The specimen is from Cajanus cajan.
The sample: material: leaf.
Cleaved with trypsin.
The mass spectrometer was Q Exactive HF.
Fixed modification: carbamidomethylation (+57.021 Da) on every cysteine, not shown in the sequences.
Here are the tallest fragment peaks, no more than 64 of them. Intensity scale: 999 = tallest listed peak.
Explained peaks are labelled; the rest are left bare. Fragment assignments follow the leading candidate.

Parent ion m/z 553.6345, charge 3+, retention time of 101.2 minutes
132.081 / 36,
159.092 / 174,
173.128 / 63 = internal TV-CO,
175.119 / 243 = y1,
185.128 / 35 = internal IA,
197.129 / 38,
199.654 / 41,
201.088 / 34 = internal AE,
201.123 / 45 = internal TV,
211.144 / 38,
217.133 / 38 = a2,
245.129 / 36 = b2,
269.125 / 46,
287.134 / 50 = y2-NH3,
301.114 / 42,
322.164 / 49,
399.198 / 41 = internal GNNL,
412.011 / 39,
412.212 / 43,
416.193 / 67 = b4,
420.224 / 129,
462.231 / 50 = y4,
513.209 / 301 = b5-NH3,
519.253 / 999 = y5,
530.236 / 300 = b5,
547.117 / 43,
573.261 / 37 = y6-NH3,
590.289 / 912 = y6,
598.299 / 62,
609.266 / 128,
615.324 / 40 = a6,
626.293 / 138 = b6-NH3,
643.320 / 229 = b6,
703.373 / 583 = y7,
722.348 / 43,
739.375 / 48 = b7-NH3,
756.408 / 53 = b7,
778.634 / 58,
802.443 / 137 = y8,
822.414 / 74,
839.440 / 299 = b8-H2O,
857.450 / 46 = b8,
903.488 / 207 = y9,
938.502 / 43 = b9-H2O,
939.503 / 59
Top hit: PFGNNLLTVIAGSAER - 99%
Chemical formula: C73H119N21O23
Theoretical neutral mass: 1657.8788 Da
Error: +1.7 ppm
Matched intensity: 82%
Backbone bonds with an ion: 11 of 15
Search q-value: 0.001
Termini: one end was not made by the enzyme